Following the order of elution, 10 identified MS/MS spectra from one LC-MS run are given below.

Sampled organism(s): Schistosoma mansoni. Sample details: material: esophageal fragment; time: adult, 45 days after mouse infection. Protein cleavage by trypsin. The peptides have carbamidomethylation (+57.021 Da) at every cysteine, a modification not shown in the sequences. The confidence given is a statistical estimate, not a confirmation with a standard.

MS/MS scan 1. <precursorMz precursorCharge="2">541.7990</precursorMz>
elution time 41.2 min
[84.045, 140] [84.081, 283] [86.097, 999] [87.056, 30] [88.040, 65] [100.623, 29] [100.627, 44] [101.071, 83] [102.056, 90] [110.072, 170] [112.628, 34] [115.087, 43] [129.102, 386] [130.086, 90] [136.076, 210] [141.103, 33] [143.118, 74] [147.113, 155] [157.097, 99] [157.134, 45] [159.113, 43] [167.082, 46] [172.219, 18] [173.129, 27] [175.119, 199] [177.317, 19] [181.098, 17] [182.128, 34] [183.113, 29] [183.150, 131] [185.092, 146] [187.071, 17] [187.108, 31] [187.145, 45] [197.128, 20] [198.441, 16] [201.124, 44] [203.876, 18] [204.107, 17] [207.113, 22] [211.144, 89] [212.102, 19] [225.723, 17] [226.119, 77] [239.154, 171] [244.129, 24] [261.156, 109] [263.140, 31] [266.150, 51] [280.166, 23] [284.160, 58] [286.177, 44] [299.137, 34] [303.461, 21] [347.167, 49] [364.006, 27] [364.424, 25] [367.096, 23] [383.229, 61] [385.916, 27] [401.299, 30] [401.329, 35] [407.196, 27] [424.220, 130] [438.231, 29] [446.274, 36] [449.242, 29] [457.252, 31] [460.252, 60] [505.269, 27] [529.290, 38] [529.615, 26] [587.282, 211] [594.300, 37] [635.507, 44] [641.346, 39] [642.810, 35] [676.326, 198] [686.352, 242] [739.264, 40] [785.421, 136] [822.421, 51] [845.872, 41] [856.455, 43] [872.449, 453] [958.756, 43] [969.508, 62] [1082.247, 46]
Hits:
  LPSVVYYNK, 0.99
Labelled peaks: 86.097 is imm L/I | 872.449 is y7 | 129.102 is y1-18 | 84.081 is imm K-17 | 686.352 is y5 | 587.282 is y4 | 136.076 is imm Y | 147.113 is y1 | 185.092 is int PS | 785.421 is y6 | 183.150 is a2 | 424.220 is y3 | 261.156 is y2 | 157.097 is int PS-28 | 130.086 is y1-17 | 211.144 is b2 | 969.508 is y8 | 383.229 is int PSVV | 284.160 is int PSV | 266.150 is int PSV-18 | 167.082 is int PS-18 | 286.177 is int SVV | 159.113 is int SV-28 | 187.108 is int SV | 263.140 is int VY | 87.056 is imm N | 449.242 is int SVVY | 407.196 is y3-17 | 244.129 is y2-17 | 280.166 is b3-18

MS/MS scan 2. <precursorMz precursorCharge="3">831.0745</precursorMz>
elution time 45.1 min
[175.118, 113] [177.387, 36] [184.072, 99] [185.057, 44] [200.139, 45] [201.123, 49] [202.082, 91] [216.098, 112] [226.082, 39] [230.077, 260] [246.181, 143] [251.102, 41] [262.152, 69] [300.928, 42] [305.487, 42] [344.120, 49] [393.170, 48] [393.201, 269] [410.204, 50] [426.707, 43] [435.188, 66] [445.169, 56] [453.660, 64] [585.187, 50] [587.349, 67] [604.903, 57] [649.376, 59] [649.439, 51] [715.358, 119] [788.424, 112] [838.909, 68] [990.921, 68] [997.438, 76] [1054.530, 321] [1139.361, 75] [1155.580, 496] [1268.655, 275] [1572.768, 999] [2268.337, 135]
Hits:
  NDNTNITTYSVITHESNNNIVK, 0.90
Labelled peaks: 1155.580 is y10 | 1054.530 is y9 | 1268.655 is y11 | 230.077 is b2 | 246.181 is y2 | 788.424 is y7 | 202.082 is a2 | 587.349 is y5 | 445.169 is b4 | 344.120 is b3

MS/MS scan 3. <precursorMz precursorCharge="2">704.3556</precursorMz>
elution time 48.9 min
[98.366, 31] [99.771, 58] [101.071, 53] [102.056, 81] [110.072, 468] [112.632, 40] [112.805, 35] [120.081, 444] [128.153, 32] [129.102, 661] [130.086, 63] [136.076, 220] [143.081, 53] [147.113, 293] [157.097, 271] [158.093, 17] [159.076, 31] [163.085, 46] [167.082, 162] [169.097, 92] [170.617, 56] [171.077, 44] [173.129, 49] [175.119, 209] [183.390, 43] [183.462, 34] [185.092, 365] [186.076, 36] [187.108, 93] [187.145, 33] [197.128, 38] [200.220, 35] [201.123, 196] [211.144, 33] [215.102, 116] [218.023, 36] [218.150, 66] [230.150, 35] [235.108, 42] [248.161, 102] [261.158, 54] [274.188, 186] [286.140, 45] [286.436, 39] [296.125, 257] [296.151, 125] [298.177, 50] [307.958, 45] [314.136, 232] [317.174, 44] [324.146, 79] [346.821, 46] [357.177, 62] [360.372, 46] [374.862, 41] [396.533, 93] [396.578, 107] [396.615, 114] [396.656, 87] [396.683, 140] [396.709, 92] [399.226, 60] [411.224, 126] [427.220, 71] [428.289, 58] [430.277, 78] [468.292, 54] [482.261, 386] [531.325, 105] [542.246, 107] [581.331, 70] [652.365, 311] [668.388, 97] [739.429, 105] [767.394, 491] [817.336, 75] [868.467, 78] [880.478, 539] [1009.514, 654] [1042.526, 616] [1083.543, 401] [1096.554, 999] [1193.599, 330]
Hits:
  VDPSELDAVAYTK, 0.99
Labelled peaks: 1096.554 is y10 | 129.102 is y1-18 | 1009.514 is y9 | 880.478 is y8 | 767.394 is y7 | 482.261 is y4 | 1193.599 is y11 | 652.365 is y6 | 147.113 is y1 | 296.125 is int PSE-18 | 314.136 is int PSE | 136.076 is imm Y | 411.224 is y3 | 215.102 is b2 | 542.246 is int PSELD | 248.161 is y2 | 187.108 is a2 | 102.056 is imm E | 427.220 is int PSEL | 581.331 is y5 | 130.086 is y1-17 | 357.177 is int DAVA | 399.226 is int LDAV | 286.140 is int DAV | 230.150 is y2-18

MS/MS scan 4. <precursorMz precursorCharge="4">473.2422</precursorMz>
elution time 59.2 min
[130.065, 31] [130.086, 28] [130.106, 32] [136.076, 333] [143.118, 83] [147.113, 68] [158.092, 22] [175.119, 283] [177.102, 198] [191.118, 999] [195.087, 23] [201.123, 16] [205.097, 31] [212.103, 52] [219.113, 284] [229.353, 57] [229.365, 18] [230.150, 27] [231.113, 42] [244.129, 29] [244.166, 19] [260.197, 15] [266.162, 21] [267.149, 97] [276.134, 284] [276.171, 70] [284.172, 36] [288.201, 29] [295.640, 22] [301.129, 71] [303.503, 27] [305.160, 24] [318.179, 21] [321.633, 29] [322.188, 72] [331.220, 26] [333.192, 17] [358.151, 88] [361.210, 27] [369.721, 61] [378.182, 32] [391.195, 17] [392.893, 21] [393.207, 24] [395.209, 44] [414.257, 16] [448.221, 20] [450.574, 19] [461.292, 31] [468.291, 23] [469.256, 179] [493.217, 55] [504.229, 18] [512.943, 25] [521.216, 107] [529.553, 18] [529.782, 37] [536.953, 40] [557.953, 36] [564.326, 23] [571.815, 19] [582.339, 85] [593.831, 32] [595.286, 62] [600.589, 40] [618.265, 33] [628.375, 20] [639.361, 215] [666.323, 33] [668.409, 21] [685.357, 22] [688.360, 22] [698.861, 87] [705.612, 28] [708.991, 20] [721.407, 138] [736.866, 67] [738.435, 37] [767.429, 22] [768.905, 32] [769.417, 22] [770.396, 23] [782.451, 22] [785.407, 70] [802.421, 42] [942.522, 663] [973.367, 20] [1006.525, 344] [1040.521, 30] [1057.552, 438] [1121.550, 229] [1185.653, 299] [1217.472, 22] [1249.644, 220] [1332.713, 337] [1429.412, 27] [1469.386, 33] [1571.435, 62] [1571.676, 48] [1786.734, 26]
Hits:
  AFAGFFKDGFPNLM(+15.99)RR, 0.99
Labelled peaks: 191.118 is a2 | 942.522 is y8-64 | 1057.552 is y9-64 | 1006.525 is y8 | 1332.713 is y11-64 | 1185.653 is y10-64 | 219.113 is b2 | 276.134 is int FAG | 175.119 is y1 | 1121.550 is y9 | 1249.644 is y10 | 698.861 is y11^2+ | 785.407 is y6-17 | 738.435 is y6-64 | 557.953 is y14^3+ | 331.220 is y2 | 393.207 is y6-17^2+ | 158.092 is y1-17 | 688.360 is y5-17 | 448.221 is int FKDG | 391.195 is int FKD | 414.257 is y3-64
Looks chimeric with: YHGYPYGLFFR/3 at m/z 473.90, with 301.129 is b2 | 322.188 is y2 | 358.151 is b3 | 469.256 is y3 | 521.216 is b4 | 582.339 is y4 | 618.265 is b5 | 639.361 is y5 | 802.421 is y6

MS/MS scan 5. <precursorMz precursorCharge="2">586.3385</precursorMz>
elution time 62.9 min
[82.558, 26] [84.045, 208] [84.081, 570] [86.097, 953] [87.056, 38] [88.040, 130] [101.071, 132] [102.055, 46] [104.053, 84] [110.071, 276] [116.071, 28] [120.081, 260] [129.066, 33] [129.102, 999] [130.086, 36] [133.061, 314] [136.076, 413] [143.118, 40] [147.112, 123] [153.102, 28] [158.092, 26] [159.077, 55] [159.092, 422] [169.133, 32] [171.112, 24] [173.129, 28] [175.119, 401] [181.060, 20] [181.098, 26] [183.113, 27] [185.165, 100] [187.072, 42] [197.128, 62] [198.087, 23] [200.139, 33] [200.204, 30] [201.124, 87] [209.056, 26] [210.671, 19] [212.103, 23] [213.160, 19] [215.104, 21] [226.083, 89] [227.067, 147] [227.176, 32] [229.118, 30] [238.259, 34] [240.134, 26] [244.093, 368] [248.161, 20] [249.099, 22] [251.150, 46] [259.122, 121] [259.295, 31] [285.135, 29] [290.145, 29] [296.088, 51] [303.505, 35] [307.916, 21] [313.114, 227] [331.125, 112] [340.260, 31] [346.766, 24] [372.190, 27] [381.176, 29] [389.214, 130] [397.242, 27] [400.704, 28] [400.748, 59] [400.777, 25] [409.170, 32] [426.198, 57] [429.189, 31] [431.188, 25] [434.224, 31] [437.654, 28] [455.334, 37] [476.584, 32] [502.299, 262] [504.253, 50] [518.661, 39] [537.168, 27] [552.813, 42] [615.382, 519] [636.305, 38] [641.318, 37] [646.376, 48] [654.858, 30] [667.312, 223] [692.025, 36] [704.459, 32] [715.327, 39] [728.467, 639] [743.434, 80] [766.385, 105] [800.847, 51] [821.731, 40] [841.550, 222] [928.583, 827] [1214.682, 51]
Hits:
  DQSLLLIVDR, 0.99
Labelled peaks: 86.097 is imm L/I | 928.583 is y8 | 728.467 is y6 | 615.382 is y5 | 175.119 is y1 | 244.093 is b2 | 502.299 is y4 | 313.114 is b3-18 | 841.550 is y7 | 84.045 is imm Q-17 | 227.067 is b2-17 | 101.071 is imm Q | 88.040 is a1 | 389.214 is y3 | 331.125 is b3 | 185.165 is int IV-28 | 226.083 is b2-18 | 201.124 is int SL | 426.198 is b4-18 | 227.176 is int LL | 340.260 is int LLL | 290.145 is y2 | 173.129 is int SL-28 | 372.190 is y3-17 | 183.113 is int SL-18 | 158.092 is y1-17 | 215.104 is int VD | 213.160 is int IV

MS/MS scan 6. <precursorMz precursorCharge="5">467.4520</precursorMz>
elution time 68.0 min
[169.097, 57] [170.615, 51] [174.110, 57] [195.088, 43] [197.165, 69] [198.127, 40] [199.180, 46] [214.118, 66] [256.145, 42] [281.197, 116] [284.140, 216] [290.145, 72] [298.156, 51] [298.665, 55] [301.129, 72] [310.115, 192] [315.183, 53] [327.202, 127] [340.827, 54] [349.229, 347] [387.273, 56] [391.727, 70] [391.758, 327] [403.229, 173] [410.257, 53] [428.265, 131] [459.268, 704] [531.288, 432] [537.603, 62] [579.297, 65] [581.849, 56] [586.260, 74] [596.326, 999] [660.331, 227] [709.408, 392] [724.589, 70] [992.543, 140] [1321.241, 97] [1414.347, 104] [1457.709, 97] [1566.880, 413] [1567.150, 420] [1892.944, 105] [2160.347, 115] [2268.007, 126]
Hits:
  KWISQLYHGDLPWIHGLNR, 0.90
Labelled peaks: 596.326 is y5 | 459.268 is y4 | 709.408 is y6 | 310.115 is int HGD | 992.543 is y8 | 428.265 is b3 | 579.297 is y5-17 | 298.665 is y5^2+ | 315.183 is b2 | 410.257 is b3-18 | 298.156 is b2-17
Looks chimeric with: VNIIMVAEGAIDR/3 at m/z 467.59, with 214.118 is b2 | 290.145 is y2 | 327.202 is b3 | 403.229 is y3 | 531.288 is y5 | 660.331 is y6

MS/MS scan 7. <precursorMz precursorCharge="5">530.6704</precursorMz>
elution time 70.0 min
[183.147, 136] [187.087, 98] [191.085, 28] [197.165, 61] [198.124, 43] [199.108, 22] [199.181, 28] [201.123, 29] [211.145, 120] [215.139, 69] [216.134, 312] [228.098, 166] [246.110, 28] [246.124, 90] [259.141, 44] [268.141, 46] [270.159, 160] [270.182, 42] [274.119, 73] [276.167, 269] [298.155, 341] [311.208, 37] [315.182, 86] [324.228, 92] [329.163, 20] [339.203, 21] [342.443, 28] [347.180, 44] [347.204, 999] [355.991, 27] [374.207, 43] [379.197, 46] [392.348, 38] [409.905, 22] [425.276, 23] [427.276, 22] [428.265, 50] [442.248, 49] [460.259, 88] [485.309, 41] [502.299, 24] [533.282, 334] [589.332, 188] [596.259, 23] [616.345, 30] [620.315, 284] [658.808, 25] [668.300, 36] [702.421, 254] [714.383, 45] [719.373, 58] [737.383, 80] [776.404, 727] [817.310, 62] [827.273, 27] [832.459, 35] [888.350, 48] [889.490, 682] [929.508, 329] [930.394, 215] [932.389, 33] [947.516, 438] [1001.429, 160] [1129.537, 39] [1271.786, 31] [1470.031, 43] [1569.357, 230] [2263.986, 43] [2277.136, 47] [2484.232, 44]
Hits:
  WKLSESHNFDAVMSKLGVSWATR, 0.90
Labelled peaks: 347.204 is y3 | 776.404 is y7 | 889.490 is y8 | 298.155 is b2-17 | 533.282 is y4 | 216.134 is int SK | 620.315 is y5 | 276.167 is y2 | 246.124 is int SW-28 | 460.259 is int MSKL | 315.182 is b2 | 274.119 is int SW | 428.265 is b3 | 259.141 is y2-17 | 198.124 is int SK-18 | 270.182 is int LGV | 1129.537 is b9 | 201.123 is int LS

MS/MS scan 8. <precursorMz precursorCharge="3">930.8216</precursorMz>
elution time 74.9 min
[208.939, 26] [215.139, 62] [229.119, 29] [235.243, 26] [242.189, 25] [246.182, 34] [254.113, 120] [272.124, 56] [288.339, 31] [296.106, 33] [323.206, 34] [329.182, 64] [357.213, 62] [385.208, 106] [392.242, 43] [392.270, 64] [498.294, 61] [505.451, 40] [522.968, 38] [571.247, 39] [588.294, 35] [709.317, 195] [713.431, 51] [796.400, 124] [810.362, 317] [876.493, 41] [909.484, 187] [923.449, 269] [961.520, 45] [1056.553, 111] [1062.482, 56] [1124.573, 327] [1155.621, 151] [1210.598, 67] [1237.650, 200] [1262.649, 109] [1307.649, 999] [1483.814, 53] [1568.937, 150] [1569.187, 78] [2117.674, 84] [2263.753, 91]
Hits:
  TLNPPKYFYIFVPSSIITSCTDVK, 0.90
Labelled peaks: 1307.649 is y12 | 1124.573 is b9 | 810.362 is y7 | 923.449 is y8 | 1237.650 is b10 | 709.317 is y6 | 796.400 is int PPKYFY | 254.113 is int PSS-18 | 385.208 is int PSSI | 1210.598 is y11 | 329.182 is b3 | 215.139 is b2 | 498.294 is int PSSII | 272.124 is int PSS | 1483.814 is b12 | 961.520 is b8 | 246.182 is y2 | 323.206 is int PPK

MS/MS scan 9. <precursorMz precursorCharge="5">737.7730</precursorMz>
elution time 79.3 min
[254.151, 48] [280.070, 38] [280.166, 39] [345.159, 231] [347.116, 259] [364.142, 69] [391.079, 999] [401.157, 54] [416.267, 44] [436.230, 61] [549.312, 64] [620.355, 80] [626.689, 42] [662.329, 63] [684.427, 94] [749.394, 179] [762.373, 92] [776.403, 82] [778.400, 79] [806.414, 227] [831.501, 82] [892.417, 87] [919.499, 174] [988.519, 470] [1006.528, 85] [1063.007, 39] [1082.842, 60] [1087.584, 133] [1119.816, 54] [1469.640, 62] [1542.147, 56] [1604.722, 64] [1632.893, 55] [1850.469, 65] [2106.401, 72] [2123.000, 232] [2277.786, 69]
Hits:
  VQHALAEGLSVIACIGETLSERESNKTEEVCVR, 0.90
Labelled peaks: 988.519 is b10-18 | 2123.000 is y18 | 345.159 is int IAC | 806.414 is b8 | 749.394 is b7 | 919.499 is b9 | 1087.584 is b11-18 | 892.417 is y7 | 1006.528 is b10 | 620.355 is b6 | 549.312 is b5 | 662.329 is y5 | 436.230 is b4

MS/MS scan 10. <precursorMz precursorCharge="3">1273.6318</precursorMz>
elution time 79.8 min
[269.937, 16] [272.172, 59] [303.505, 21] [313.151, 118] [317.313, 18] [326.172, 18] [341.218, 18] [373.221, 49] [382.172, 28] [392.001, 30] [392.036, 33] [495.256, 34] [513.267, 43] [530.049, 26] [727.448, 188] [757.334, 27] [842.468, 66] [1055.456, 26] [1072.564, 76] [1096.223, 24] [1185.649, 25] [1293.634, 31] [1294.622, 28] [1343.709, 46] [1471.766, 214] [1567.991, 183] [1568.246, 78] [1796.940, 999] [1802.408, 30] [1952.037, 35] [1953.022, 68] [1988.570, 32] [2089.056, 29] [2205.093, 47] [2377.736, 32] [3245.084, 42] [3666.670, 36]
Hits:
  GCPQSSIEDVESVLLDHGVPLDQASLTEDIQLTPR, 0.90
Labelled peaks: 1796.940 is y16 | 1471.766 is y13 | 727.448 is y6 | 313.151 is int PQS | 1072.564 is y9 | 1953.022 is y18 | 842.468 is y7 | 272.172 is y2 | 373.221 is y3 | 2205.093 is y20 | 1343.709 is y12 | 513.267 is int PQSSI | 1055.456 is b10-18 | 1185.649 is y10 | 326.172 is int PLD